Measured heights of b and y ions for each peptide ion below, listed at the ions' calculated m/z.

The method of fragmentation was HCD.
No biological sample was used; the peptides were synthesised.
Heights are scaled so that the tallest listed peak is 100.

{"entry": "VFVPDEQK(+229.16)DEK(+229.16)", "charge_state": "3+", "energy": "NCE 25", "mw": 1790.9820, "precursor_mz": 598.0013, "mass": [247.144,346.213,376.276,489.305,505.318,553.335,617.856,620.345,675.369,723.896,773.430,846.964], "height": [33,6,2,2,2,3,4,2,4,100,15,2], "annotation": ["b2","b3","y1","y4^2","y2","y5^2","y6^2","y3","y7^2","y8^2","y9^2","y10^2"]}

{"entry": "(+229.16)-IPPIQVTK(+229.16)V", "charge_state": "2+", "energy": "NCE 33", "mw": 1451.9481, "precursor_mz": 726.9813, "mass": [343.254,440.307,475.344,507.331,555.858,576.392,650.444,668.442,675.460,778.502,803.519,916.603,1013.656,1110.708], "height": [62,2,2,4,100,5,1,3,4,1,4,1,4,51], "annotation": ["b1","b2","y2","y7^2","y8^2","y3","b4","b8^2","y4","b5","y5","y6","y7","y8"]}

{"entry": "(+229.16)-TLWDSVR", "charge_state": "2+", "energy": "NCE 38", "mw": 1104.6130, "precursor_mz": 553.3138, "mass": [175.119,274.187,331.218,361.219,444.302,476.246,630.381,662.326,745.408,775.410,832.440,931.509], "height": [70,5,23,100,25,5,9,7,53,7,23,6], "annotation": ["y1","y2","b1","y3","b2","y4","b3","y5","b4","y6","b5","b6"]}

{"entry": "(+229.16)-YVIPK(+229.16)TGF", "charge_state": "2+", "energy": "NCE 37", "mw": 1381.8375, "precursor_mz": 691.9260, "mass": [393.234,492.302,530.352,580.876,605.386,609.387,681.413,778.466,891.550,990.619], "height": [32,53,7,4,46,4,5,100,21,11], "annotation": ["b1","b2","b5^2","b6^2","b3","b7^2","y4","y5","y6","y7"]}

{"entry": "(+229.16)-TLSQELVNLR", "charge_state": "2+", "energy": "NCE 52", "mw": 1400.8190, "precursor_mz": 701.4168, "mass": [175.119,288.203,331.218,402.246,444.302,501.314,531.334,614.398,659.393,743.441,788.435,871.500,901.519,958.532], "height": [100,18,90,9,66,12,69,13,64,8,65,2,6,2], "annotation": ["y1","y2","b1","y3","b2","y4","b3","y5","b4","y6","b5","y7","b6","y8"]}

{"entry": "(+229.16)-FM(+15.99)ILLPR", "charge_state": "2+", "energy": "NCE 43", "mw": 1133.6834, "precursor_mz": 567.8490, "mass": [175.119,272.172,377.239,385.256,498.340,524.274,611.424,637.358,750.442,863.526], "height": [88,100,75,16,29,35,29,51,27,6], "annotation": ["y1","y2","b1","y3","y4","b2","y5","b3","b4","b5"]}